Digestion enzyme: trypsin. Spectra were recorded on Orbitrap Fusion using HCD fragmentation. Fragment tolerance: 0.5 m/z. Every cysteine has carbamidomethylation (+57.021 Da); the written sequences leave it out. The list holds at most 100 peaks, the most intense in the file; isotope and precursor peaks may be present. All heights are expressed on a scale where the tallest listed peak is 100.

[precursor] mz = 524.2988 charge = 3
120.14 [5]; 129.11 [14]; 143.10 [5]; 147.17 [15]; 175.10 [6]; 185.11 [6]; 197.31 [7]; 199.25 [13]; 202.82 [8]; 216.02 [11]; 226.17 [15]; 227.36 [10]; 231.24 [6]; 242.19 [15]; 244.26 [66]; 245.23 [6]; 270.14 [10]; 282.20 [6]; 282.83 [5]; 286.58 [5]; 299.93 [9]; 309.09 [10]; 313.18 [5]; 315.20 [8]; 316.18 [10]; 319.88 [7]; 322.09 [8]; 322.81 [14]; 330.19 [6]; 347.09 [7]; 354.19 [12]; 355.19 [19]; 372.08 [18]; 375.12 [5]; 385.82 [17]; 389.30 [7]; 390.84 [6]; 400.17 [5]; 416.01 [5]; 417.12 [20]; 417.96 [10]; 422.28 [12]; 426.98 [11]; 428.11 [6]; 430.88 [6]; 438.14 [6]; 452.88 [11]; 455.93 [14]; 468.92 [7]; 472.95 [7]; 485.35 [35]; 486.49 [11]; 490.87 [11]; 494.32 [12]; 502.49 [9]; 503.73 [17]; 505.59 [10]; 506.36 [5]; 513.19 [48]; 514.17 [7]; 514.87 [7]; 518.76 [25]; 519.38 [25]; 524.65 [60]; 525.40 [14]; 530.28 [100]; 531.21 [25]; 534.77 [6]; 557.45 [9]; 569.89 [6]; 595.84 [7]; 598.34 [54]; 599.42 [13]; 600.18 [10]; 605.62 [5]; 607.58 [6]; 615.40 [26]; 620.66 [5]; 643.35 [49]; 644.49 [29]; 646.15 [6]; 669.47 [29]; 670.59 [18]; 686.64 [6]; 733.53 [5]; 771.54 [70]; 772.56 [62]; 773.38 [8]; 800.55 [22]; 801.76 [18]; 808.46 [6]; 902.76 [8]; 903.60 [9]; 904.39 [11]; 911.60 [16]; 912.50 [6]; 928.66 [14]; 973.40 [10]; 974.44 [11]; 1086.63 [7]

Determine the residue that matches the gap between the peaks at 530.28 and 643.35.
The peaks are 113.07 apart, matching leucine or isoleucine (L/I) with residue mass 113.08.

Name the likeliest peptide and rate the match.
  RMEILQMALLQPK 0.99

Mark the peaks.
mz,ion
129.11,a1 or y1-H2O
147.17,y1
226.17,y2-H2O
244.26,y2
270.14,b2-H2O
299.93,y5 2+
354.19,y3-H2O
355.19,y3-NH3
372.08,y3
389.30,a3
400.17,b3-NH3
417.12,b3
485.35,y4
486.49,y4 isotope
530.28,b4
531.21,b4 isotope
598.34,y5
599.42,y5 isotope
615.40,a5
643.35,b5
669.47,y6
771.54,b6
800.55,y7
928.66,y8
973.40,b8
1086.63,b9